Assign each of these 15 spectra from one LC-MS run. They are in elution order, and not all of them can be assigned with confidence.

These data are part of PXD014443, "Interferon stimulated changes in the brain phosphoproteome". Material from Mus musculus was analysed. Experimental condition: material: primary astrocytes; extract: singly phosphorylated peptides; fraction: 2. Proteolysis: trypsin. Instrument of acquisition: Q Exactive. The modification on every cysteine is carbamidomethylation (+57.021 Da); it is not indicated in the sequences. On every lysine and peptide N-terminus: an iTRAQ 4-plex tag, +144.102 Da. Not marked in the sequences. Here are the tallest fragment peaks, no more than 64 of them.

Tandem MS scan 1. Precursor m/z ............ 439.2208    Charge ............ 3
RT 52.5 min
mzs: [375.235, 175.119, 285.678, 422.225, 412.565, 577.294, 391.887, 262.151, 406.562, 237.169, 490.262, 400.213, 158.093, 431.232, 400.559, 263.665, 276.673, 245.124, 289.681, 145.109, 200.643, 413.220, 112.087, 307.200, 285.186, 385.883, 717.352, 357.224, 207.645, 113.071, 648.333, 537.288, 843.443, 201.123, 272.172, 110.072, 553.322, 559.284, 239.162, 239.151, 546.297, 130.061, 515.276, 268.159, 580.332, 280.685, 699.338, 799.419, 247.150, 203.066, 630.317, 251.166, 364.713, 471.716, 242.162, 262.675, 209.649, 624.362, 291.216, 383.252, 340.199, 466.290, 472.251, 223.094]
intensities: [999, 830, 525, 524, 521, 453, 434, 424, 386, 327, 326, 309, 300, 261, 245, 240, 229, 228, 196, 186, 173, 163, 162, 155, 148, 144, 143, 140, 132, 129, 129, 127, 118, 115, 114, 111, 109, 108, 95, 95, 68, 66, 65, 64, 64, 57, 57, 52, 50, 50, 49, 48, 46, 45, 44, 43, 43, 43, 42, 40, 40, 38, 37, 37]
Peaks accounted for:
175.119  y1
262.151  y2
375.235  y3
490.262  y4
577.294  y5
648.333  y6
200.643  b2++
251.166  b3++
158.093  y1-NH3
245.124  y2-NH3
357.224  y3-H2O
472.251  y4-H2O
559.284  y5-H2O
630.317  y6-H2O
717.352  y7-H3PO4
383.252  b2-NH3
242.162  b3-H2O++
285.678  b4-H3PO4++
364.713  b6-H3PO4++
843.443  b7-H3PO4
422.225  b7-H3PO4++
406.562  parent-H3PO4+++
201.123  int(LS)
203.066  int(SD)
112.087  R-NH3 immonium
145.109  cleaved tag
First choice: VRTS[Phospho]ASDLSR (confidence 0.90) or VRT[Phospho]SASDLSR (confidence 0.10)
The peaks do not settle the modification site.

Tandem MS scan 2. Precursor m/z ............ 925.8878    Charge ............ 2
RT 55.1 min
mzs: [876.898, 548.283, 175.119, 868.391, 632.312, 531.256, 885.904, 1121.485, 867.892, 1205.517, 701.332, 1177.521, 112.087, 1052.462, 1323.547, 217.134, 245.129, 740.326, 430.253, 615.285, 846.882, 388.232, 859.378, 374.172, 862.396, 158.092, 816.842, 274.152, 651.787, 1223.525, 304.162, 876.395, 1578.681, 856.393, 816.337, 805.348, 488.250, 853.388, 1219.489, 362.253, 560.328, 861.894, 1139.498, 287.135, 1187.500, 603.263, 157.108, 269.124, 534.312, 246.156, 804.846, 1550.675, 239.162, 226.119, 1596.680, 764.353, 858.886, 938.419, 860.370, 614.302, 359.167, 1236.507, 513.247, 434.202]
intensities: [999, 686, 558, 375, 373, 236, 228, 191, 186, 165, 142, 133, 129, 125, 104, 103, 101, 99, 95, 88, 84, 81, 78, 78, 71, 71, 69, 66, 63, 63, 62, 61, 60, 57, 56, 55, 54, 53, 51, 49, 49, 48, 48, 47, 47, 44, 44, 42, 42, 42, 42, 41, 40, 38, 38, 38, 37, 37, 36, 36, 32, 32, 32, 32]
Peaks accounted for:
175.119  y1
304.162  y2
548.283  y4
764.353  y6
938.419  y8
1052.462  y10
274.152  b1
430.253  b2
632.312  b4
157.108  y1-H2O
158.092  y1-NH3
287.135  y2-NH3
434.202  y3-NH3
531.256  y4-NH3
1121.485  y11-H3PO4
1236.507  y12-H3PO4
1323.547  y13-H3PO4
740.326  y14-H3PO4++
614.302  b4-H2O
615.285  b4-NH3
701.332  b5-H3PO4
1205.517  b11-H3PO4
603.263  b11-H3PO4++
651.787  b12-H3PO4++
1578.681  b14-H3PO4
246.156  a1
876.898  parent-H3PO4++
217.134  int(PF-CO)
245.129  int(PF)
359.167  int(RSD)
374.172  int(EPF)
112.087  R-NH3 immonium
First choice: ERSDS[Phospho]GGSSSEPFER (confidence 0.99)

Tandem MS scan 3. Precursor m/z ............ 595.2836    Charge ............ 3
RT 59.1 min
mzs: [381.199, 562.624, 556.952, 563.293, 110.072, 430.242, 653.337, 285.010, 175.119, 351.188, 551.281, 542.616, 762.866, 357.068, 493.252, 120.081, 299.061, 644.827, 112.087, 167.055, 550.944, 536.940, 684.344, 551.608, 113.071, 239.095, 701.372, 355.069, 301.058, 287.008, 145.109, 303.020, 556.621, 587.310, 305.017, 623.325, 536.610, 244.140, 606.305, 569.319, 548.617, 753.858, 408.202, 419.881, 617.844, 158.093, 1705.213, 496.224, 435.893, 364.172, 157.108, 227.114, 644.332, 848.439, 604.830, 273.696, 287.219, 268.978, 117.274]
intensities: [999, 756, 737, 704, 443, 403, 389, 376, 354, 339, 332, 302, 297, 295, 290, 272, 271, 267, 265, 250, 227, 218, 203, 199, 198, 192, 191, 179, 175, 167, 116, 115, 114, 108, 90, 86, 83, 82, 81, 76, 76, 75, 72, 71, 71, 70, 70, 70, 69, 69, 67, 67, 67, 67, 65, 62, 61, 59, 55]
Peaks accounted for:
175.119  y1
430.242  b3
701.372  b5
351.188  b5++
848.439  b6
653.337  b10++
157.108  y1-H2O
158.093  y1-NH3
244.140  y2-H3PO4
381.199  y3-H3PO4
496.224  y4-H3PO4
493.252  y8-H3PO4++
569.319  b4-NH3
684.344  b5-NH3
587.310  b9-NH3++
644.332  b10-H2O++
644.827  b10-NH3++
287.219  a2
562.624  parent-H3PO4+++
110.072  H immonium
112.087  R-NH3 immonium
120.081  F immonium
145.109  cleaved tag
First choice: GLDRDFVSRDHS[Phospho]R (confidence 0.99)

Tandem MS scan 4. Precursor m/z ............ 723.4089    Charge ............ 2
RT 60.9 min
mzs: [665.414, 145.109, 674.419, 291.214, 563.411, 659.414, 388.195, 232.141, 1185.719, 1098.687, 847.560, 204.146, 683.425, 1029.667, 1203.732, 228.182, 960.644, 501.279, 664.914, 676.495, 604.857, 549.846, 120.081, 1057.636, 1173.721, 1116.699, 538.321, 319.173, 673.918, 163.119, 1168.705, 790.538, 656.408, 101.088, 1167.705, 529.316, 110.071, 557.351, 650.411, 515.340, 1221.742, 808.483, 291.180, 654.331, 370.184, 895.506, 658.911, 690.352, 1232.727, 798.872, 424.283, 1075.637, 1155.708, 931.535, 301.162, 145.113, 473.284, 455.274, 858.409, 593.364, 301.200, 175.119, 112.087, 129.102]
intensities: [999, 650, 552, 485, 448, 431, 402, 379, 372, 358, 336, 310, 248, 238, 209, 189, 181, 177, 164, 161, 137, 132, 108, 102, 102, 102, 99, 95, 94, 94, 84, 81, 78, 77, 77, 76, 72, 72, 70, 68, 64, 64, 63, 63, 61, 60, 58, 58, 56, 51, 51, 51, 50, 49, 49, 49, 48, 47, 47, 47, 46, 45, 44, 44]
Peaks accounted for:
291.214  y1
563.411  y2
676.495  y3
790.538  y4
847.560  y5
424.283  y5++
960.644  y6
232.141  b1
319.173  b2
1029.667  y7-H3PO4
515.340  y7-H3PO4++
1116.699  y8-H3PO4
301.162  b2-H2O
388.195  b3-H3PO4
501.279  b4-H3PO4
529.316  b8-H3PO4++
204.146  a1
291.180  a2
674.419  parent-H3PO4++
557.351  int(GNLK)
145.109  cleaved tag
First choice: SSS[Phospho]LGNLKK (confidence 0.99)

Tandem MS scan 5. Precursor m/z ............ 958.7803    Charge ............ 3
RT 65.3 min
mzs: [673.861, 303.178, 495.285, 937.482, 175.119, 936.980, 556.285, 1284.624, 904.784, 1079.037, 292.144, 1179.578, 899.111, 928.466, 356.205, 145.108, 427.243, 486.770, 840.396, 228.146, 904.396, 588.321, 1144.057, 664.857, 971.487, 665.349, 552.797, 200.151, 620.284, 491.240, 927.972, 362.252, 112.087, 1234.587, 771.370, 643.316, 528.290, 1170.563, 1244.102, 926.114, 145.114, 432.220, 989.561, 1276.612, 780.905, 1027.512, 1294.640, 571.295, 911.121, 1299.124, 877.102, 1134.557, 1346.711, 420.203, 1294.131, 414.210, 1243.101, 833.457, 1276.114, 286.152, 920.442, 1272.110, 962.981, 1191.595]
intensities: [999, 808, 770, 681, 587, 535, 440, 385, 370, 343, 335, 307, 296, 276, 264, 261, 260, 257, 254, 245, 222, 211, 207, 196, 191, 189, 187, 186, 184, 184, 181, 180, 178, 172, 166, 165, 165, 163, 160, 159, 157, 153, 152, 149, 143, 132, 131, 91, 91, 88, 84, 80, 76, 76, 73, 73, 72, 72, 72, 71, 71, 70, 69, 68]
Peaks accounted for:
175.119  y1
303.178  y2
432.220  y3
588.321  y4
989.561  y6
495.285  y6++
552.797  y7++
1346.711  y9
673.861  y9++
780.905  y11++
936.980  y14++
292.144  b1
420.203  b2
491.240  b3
620.284  b4
286.152  y2-NH3
414.210  y3-H2O
571.295  y4-NH3
486.770  y6-NH3++
664.857  y9-H2O++
665.349  y9-NH3++
927.972  y14-H2O++
928.466  y14-NH3++
971.487  y15-H3PO4++
1079.037  y17-H3PO4++
1243.101  y20-H3PO4++
356.205  b2-CH4SO
427.243  b3-CH4SO
556.285  b4-CH4SO
643.316  b5-CH4SO
771.370  b6-CH4SO
904.396  b7-H3PO4
926.114  parent-H3PO4+++
112.087  R-NH3 immonium
145.108  cleaved tag
937.482  y14++ iso1
First choice: M[Oxidation]QAESQS[Phospho]PTNVDLEDKEREQR (confidence 0.90) or M[Oxidation]QAES[Phospho]QSPTNVDLEDKEREQR (confidence 0.10)
The peaks do not settle the modification site.

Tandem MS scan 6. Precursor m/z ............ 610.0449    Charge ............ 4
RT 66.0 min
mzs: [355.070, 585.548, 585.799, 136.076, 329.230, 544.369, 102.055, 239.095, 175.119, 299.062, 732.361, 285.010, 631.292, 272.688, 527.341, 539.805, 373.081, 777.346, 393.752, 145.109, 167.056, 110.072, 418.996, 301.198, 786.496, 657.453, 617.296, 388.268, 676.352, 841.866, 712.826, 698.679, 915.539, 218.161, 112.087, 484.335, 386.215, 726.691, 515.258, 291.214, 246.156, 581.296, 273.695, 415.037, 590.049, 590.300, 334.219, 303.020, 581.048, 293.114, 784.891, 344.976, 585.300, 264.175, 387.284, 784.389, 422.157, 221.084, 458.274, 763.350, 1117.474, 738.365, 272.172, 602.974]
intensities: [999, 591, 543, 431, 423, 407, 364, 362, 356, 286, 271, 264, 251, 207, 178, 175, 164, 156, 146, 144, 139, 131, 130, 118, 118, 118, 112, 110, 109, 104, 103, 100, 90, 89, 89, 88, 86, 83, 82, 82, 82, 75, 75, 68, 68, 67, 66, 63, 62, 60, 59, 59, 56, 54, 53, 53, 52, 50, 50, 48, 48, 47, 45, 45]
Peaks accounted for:
175.119  y1
544.369  y3
272.688  y3++
657.453  y4
329.230  y4++
786.496  y5
393.752  y5++
915.539  y6
458.274  y6++
539.805  y7++
676.352  y10++
784.389  y12++
246.156  b1
527.341  y3-NH3
264.175  y3-NH3++
732.361  y11-NH3++
386.215  b3-H3PO4
515.258  b4-H3PO4
631.292  b11-H3PO4++
712.826  b12-H3PO4++
777.346  b13-H3PO4++
841.866  b14-H3PO4++
218.161  a1
585.548  parent-H3PO4++++
293.114  int(EY)
422.157  int(EYE)
102.055  E immonium
112.087  R-NH3 immonium
136.076  Y immonium
145.109  cleaved tag
585.799  parent-H3PO4++++ iso1
784.891  y12++ iso1
First choice: TAS[Phospho]ETRSEGSEYEEIPKR (confidence 0.60) or T[Phospho]ASETRSEGSEYEEIPKR (confidence 0.25) or TASET[Phospho]RSEGSEYEEIPKR (confidence 0.05)
The peaks do not settle the modification site.

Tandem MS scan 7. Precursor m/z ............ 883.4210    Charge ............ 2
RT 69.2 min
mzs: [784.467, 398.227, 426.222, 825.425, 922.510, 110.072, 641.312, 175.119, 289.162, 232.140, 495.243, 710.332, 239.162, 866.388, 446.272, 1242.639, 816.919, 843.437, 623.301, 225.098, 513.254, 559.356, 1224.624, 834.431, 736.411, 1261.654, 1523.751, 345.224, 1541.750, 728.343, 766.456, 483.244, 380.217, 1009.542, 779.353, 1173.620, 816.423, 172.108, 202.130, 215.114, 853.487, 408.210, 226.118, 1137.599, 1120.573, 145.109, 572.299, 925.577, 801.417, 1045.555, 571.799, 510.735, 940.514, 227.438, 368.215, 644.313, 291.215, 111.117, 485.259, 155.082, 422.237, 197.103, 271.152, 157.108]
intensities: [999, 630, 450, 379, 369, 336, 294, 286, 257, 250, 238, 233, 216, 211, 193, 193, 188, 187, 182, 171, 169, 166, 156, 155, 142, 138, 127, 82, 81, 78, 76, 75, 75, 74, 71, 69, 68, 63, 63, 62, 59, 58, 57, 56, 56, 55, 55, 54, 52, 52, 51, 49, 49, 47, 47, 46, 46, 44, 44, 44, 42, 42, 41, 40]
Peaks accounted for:
175.119  y1
232.140  y2
345.224  y3
446.272  y4
559.356  y5
784.467  y8
202.130  b1
289.162  b2
426.222  b3
513.254  b4
641.312  b5
728.343  b6
157.108  y1-H2O
215.114  y2-NH3
766.456  y8-H2O
853.487  y9-H3PO4
940.514  y10-H3PO4
1242.639  y13-H3PO4
271.152  b2-H2O
408.210  b3-H2O
495.243  b4-H2O
623.301  b5-H2O
710.332  b6-H2O
398.227  a3
485.259  a4
834.431  parent-H3PO4++
155.082  int(PG)
197.103  int(SH-CO)
225.098  int(SH)
226.118  int(PGA)
110.072  H immonium
145.109  cleaved tag
First choice: GSHSQSSS[Phospho]PGALTLGR (confidence 0.95)

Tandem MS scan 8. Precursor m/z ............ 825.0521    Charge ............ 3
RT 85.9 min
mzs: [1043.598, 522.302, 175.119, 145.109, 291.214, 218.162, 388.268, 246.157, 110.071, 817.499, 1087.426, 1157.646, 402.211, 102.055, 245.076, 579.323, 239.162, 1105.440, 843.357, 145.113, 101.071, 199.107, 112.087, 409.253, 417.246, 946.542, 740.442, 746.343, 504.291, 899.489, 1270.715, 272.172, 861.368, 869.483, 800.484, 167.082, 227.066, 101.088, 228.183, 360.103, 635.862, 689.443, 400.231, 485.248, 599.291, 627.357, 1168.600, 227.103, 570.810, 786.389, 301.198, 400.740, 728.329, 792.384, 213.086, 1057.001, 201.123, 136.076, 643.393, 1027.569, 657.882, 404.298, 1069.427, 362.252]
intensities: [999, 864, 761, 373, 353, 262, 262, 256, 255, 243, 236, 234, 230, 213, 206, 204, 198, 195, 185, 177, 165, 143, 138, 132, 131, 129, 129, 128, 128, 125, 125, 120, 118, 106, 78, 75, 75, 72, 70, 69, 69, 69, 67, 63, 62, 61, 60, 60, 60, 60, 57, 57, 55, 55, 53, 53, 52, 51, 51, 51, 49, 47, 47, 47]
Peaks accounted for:
175.119  y1
417.246  y3
689.443  y4
817.499  y5
409.253  y5++
946.542  y6
1043.598  y7
522.302  y7++
1157.646  y8
579.323  y8++
1270.715  y9
635.862  y9++
246.157  b1
800.484  y5-NH3
400.740  y5-NH3++
570.810  y8-NH3++
627.357  y9-NH3++
402.211  b3-H3PO4
746.343  b6-H3PO4
861.368  b7-H3PO4
1105.440  b9-H3PO4
218.162  a1
792.384  parent-H3PO4+++
199.107  int(PE-CO)
227.066  int(ED-H2O)
227.103  int(PE)
245.076  int(ED)
360.103  int(DED)
643.393  int(EQKI)
740.442  int(PEQKI)
869.483  int(PEQKIE)
101.071  Q immonium
102.055  E immonium
112.087  R-NH3 immonium
145.109  cleaved tag
First choice: TSS[Phospho]TNEDEDLNPEQKIER (confidence 0.45) or TS[Phospho]STNEDEDLNPEQKIER (confidence 0.40) or TSST[Phospho]NEDEDLNPEQKIER (confidence 0.10)
The peaks do not settle the modification site.

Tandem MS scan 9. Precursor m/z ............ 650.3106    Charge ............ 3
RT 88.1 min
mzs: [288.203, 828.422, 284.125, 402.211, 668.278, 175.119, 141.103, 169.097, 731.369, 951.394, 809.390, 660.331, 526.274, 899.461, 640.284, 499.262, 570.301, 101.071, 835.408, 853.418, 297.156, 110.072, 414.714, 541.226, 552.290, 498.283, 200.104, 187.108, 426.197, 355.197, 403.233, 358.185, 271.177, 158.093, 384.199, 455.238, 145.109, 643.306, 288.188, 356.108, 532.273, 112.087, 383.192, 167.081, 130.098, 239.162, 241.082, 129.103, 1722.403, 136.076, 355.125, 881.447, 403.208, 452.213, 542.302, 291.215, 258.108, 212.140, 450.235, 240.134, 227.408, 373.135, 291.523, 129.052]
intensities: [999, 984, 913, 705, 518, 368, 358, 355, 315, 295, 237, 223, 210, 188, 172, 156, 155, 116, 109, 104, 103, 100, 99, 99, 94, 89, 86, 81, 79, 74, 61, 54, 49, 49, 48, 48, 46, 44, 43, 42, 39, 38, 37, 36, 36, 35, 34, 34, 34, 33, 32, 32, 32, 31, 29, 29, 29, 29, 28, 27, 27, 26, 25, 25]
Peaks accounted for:
175.119  y1
288.203  y2
403.233  y3
532.273  y4
660.331  y5
731.369  y6
828.422  y7
414.714  y7++
899.461  y8
450.235  y8++
668.278  b5
951.394  b8
158.093  y1-NH3
271.177  y2-NH3
643.306  y5-NH3
881.447  y8-H2O
402.211  b3-H3PO4
499.262  b4-H3PO4
570.301  b5-H3PO4
853.418  b8-H3PO4
640.284  a5
141.103  int(PA-CO)
169.097  int(PA)
200.104  int(AQ)
240.134  int(APA)
258.108  int(QE)
284.125  int(PAD)
297.156  int(PAQ)
355.125  int(QED-H2O)
373.135  int(QED)
383.192  int(PADV)
426.197  int(PAQE)
452.213  int(PAPAD)
541.226  int(PAQED)
101.071  Q immonium
112.087  R-NH3 immonium
145.109  cleaved tag
First choice: STS[Phospho]PAPADVAPAQEDLR (confidence 0.95)

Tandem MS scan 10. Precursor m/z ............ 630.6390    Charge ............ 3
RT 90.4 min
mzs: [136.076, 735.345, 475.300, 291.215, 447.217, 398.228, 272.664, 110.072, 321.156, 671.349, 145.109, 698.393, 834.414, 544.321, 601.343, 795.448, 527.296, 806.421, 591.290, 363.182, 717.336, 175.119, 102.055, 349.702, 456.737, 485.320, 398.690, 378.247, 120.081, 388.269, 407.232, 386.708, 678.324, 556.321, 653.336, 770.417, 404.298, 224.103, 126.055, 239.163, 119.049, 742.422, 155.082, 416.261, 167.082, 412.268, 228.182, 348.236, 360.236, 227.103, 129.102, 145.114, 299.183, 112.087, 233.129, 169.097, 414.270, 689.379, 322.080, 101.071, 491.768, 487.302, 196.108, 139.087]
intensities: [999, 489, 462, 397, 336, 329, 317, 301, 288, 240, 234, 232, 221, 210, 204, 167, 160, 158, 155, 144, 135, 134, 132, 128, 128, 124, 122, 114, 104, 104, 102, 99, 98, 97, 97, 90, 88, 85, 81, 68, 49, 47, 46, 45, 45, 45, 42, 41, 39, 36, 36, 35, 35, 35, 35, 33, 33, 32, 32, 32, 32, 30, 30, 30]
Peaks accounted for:
291.215  y1
378.247  y2
475.300  y3
398.690  y6++
447.217  y7++
363.182  b2
591.290  b4
678.324  b5
735.345  b6
834.414  b7
360.236  y2-H2O
544.321  y4-H3PO4
272.664  y4-H3PO4++
601.343  y5-H3PO4
698.393  y6-H3PO4
349.702  y6-H3PO4++
795.448  y7-H3PO4
398.228  y7-H3PO4++
299.183  b2-CH4SO
412.268  b3-CH4SO
527.296  b4-CH4SO
671.349  b6-CH4SO
717.336  b6-H2O
770.417  b7-CH4SO
806.421  a7
155.082  int(PG)
322.080  int(PGS[Phospho])
136.076  Y immonium
145.109  cleaved tag
First choice: AM[Oxidation]LDSGVYPPGS[Phospho]PSK (confidence 0.99)

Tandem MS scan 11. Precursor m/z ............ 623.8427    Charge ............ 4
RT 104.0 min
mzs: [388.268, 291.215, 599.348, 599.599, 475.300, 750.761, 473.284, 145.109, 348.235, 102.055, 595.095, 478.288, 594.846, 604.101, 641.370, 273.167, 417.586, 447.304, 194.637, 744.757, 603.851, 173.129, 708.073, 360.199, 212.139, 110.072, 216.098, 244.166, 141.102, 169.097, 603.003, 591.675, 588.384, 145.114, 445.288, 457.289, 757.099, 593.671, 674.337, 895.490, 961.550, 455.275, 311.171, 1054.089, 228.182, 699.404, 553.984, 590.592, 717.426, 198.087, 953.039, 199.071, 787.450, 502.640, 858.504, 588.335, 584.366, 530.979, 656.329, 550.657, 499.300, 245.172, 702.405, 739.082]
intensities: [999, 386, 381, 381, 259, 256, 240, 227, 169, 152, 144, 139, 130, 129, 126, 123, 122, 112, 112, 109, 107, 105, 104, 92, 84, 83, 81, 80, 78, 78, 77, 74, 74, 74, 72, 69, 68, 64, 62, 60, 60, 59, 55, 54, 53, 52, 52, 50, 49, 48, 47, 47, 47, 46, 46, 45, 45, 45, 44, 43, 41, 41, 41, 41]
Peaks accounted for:
291.215  y1
388.268  y2
194.637  y2++
475.300  y3
588.384  y4
717.426  y5
273.167  b1
360.199  b2
473.284  b3
641.370  b5
499.300  b8++
417.586  b10+++
457.289  y3-H2O
961.550  y17-H3PO4++
245.172  a1
445.288  a3
599.348  parent-H3PO4++++
141.102  int(PA-CO)
169.097  int(PA)
102.055  E immonium
145.109  cleaved tag
599.599  parent-H3PO4++++ iso1
First choice: QSLPASIRPRLSTGS[Phospho]ELSPK (confidence 0.45) or QSLPASIRPRLS[Phospho]TGSELSPK (confidence 0.30) or QSLPASIRPRLST[Phospho]GSELSPK (confidence 0.15) or QSLPAS[Phospho]IRPRLSTGSELSPK (confidence 0.05)
The peaks do not settle the modification site.

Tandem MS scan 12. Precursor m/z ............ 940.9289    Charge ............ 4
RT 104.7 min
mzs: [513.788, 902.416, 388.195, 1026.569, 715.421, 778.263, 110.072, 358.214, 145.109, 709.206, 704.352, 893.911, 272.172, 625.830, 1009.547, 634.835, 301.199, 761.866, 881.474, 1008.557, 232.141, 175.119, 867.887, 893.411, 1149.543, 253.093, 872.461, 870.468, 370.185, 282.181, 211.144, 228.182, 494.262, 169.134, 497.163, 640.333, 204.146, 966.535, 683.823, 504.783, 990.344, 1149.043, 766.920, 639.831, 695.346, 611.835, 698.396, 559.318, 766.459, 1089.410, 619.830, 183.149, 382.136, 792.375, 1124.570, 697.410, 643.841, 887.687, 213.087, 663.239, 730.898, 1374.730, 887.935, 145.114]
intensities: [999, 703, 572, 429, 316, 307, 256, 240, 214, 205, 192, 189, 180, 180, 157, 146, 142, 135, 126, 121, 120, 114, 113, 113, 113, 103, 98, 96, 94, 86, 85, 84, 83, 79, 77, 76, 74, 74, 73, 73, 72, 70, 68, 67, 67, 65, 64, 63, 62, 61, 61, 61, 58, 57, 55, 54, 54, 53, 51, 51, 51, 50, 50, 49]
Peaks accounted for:
175.119  y1
272.172  y2
715.421  y6
358.214  y6++
1026.569  y9
513.788  y9++
639.831  y11++
704.352  y12++
761.866  y13++
232.141  b1
683.823  b9++
697.410  y6-H2O
698.396  y6-NH3
1008.557  y9-H2O
1009.547  y9-NH3
504.783  y9-H2O++
1124.570  y10-NH3
695.346  y12-H2O++
902.416  y16-H3PO4++
1149.043  y21-H3PO4++
388.195  b3-H3PO4
634.835  b9-H3PO4++
204.146  a1
183.149  int(PL-CO)
211.144  int(PL)
213.087  int(PD)
253.093  int(HD)
282.181  int(PLA)
382.136  int(DEH)
494.262  int(PLAPD)
497.163  int(DDEH)
881.474  int(PTSHWK)
110.072  H immonium
145.109  cleaved tag
640.333  y11++ iso1
1149.543  y21-H3PO4++ iso1
First choice: SSS[Phospho]PTSHWKPLAPDPS[Phospho]DDEHDPVDSISRPR (confidence 0.65) or SS[Phospho]SPTSHWKPLAPDPS[Phospho]DDEHDPVDSISRPR (confidence 0.15)
The peaks do not settle the modification site.

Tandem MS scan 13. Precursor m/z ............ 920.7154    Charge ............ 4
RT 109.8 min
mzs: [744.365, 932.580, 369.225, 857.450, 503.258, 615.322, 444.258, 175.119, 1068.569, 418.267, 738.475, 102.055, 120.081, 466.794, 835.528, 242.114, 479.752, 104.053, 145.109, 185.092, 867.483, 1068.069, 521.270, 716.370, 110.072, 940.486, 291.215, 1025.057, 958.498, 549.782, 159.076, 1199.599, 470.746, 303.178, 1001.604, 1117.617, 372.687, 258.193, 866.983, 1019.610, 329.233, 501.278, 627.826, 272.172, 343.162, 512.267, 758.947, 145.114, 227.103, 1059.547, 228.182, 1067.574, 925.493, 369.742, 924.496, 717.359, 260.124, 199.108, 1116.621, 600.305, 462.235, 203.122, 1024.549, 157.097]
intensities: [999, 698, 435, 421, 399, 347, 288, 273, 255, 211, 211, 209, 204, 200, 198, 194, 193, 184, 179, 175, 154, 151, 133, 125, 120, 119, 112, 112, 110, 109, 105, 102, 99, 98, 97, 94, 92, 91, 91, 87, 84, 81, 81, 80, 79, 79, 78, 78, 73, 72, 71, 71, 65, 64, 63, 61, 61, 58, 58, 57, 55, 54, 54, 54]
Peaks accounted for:
175.119  y1
272.172  y2
369.225  y3
738.475  y5
369.742  y5++
835.528  y6
418.267  y6++
932.580  y7
466.794  y7++
258.193  b1
329.233  b2
444.258  b3
501.278  b4
615.322  b5
744.365  b6
857.450  b7
958.498  b8
1059.547  b9
1001.604  y8-H3PO4
1116.621  y9-H3PO4
758.947  y11-H3PO4++
866.983  y13-H3PO4++
924.496  y14-H3PO4++
1024.549  y16-H3PO4++
1068.069  y17-H3PO4++
940.486  b8-H2O
1199.599  b11-H2O
716.370  a6
159.076  int(TG)
242.114  int(TTG-H2O)
260.124  int(TTG)
102.055  E immonium
104.053  M immonium
145.109  cleaved tag
867.483  y13-H3PO4++ iso1
1025.057  y16-H3PO4++ iso1
1068.569  y17-H3PO4++ iso1
First choice: IADGNEITTGTMVSSIDSEKQDS[Phospho]PPPKPPR (confidence 0.95)

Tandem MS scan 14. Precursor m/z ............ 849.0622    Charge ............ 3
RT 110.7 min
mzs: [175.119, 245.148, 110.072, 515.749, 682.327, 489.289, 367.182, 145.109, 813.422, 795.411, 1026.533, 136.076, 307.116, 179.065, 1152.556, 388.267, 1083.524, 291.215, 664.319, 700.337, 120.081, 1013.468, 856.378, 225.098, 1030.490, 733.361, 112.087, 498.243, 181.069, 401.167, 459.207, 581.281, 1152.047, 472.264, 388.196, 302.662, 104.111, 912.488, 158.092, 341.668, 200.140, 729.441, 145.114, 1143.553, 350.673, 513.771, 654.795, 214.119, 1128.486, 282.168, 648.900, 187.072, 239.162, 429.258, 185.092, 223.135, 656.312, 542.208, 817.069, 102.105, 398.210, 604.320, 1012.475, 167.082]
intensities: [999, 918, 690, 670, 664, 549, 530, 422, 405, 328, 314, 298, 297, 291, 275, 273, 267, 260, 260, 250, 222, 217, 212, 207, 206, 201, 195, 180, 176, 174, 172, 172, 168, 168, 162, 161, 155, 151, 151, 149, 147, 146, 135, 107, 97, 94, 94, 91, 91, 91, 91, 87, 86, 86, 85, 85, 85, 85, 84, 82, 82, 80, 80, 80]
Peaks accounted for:
175.119  y1
489.289  y4
245.148  y4++
604.320  y5
302.662  y5++
733.361  y6
367.182  y6++
282.168  b1
498.243  b3
700.337  b5
350.673  b5++
813.422  b6
912.488  b7
1026.533  b8
513.771  b8++
158.092  y1-NH3
472.264  y4-NH3
459.207  y8-H3PO4++
1030.490  y9-H3PO4
515.749  y9-H3PO4++
654.795  y11-H3PO4++
1083.524  y19-H3PO4++
581.281  b4-H2O
682.327  b5-H2O
341.668  b5-H2O++
795.411  b6-H2O
398.210  b6-H2O++
214.119  int(VN)
110.072  H immonium
112.087  R-NH3 immonium
136.076  Y immonium
145.109  cleaved tag
First choice: HSETTLVNIYDLS[Phospho]DEDTGRR (confidence 0.99)

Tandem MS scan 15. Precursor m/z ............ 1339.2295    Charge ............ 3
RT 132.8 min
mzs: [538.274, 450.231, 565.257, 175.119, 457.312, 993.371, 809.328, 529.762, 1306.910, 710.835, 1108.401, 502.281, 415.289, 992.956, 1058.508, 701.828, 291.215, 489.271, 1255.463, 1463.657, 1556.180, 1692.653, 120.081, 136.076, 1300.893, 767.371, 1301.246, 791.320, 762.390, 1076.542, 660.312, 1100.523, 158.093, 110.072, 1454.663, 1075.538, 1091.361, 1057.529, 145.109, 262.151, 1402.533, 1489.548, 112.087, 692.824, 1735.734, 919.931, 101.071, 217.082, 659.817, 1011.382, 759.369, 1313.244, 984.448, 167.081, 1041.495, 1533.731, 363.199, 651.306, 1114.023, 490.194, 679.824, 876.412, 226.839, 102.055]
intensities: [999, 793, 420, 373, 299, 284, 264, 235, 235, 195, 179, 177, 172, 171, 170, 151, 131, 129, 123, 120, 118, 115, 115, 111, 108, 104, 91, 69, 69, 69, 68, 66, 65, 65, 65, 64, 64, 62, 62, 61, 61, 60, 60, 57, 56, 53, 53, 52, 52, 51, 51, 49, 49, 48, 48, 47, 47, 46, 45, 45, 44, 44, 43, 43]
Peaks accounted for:
175.119  y1
262.151  y2
363.199  y3
450.231  y4
565.257  y5
809.328  y7
1091.361  y9
457.312  b2
1075.538  b8
538.274  b8++
992.956  b17++
1114.023  b19++
158.093  y1-NH3
791.320  y7-H2O
993.371  y9-H3PO4
1108.401  y10-H3PO4
1255.463  y11-H3PO4
1402.533  y12-H3PO4
1057.529  b8-H2O
1058.508  b8-NH3
529.762  b8-NH3++
659.817  b11-H2O++
660.312  b11-NH3++
710.835  b12-NH3++
1533.731  b13-NH3
767.371  b13-NH3++
876.412  b15-NH3++
919.931  b16-NH3++
984.448  b17-NH3++
1454.663  b25-NH3++
217.082  int(SE)
490.194  int(PGGYD)
102.055  E immonium
112.087  R-NH3 immonium
120.081  F immonium
136.076  Y immonium
145.109  cleaved tag
1076.542  b8 iso1
First choice: RREPGGYDSSSTLMSSELETTSFFDS[Phospho]DEDDSTSR (confidence 0.90)